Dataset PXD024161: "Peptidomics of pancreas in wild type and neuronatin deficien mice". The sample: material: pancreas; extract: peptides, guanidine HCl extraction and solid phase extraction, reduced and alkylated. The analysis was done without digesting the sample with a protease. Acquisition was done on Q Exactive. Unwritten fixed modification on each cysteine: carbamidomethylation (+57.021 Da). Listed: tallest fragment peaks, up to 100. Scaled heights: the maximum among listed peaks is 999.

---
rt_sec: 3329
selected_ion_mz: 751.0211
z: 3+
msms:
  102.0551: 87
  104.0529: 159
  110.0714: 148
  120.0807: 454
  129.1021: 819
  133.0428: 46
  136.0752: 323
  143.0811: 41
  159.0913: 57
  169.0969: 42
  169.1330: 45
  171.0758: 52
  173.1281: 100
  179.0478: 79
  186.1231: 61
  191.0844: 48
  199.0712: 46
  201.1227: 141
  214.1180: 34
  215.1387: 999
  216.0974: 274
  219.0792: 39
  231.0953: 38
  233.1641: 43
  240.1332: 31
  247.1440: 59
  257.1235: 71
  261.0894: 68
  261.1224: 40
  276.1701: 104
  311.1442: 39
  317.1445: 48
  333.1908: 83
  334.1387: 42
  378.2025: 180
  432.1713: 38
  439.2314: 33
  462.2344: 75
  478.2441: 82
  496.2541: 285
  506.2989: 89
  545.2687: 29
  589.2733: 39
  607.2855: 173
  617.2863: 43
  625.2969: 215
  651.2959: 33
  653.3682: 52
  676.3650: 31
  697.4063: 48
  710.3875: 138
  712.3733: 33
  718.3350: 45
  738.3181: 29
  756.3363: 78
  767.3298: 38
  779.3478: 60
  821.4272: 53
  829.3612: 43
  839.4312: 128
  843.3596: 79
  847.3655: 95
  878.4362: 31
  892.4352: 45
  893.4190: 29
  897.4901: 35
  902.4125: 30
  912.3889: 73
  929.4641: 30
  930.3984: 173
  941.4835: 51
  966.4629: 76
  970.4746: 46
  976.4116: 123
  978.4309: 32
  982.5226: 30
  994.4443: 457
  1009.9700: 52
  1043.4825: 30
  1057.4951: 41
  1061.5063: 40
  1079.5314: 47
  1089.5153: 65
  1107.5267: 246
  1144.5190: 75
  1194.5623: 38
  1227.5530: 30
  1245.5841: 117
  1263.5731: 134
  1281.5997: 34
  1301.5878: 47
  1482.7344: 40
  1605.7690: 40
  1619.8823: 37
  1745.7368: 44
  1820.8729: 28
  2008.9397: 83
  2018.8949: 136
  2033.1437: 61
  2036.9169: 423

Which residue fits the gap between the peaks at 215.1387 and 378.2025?
The gap comes to 163.0638. The residue that fits is tyrosine (Y), residue mass 163.0633.

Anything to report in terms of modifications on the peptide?
No reportable modification.

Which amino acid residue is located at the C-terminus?
Valine (V).

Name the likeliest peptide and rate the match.
TNTDGKTEFISSMEGFKYPV, 99%

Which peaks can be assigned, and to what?
215.1387 y2, 994.4443 b9, 120.0807 immonium F, 2036.9169 b18, 136.0752 immonium Y, 496.2541 internal GFKY, 216.0974 b2, 1107.5267 b10, 378.2025 y3, 104.0529 immonium M, 201.1227 internal IS, 710.3875 y6, 2018.8949 b18-H2O, 1263.5731 b12-H2O, 839.4312 y7, 276.1701 internal FK, 173.1281 internal IS-CO, 847.3655 b8, 506.2989 y4, 102.0551 immonium E, 333.1908 internal GFK, 2008.9397 a18, 1144.5190 y10, 462.2344 internal EGFK, 261.0894 internal ME, 1089.5153 b10-H2O, 186.1231 internal GK, 821.4272 y7-H2O, 1009.9700 b18-H2O 2+, 653.3682 y5, 317.1445 b3, 191.0844 internal SM-CO, 1079.5314 a10, 199.0712 b2-NH3, 970.4746 y8, 718.3350 b7, 1745.7368 b16, 829.3612 b8-H2O, 617.2863 b6, 334.1387 internal EGF, 1057.4951 y9, 261.1224 internal YP, 589.2733 b11-NH3 2+, 219.0792 internal SM, 1194.5623 b11, 432.1713 b4, 231.0953 internal TE, 1281.5997 b12, 439.2314 internal FKY, 545.2687 b10-H2O 2+

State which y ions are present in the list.
y2, y3, y4, y5, y6, y7, y8, y9 and y10.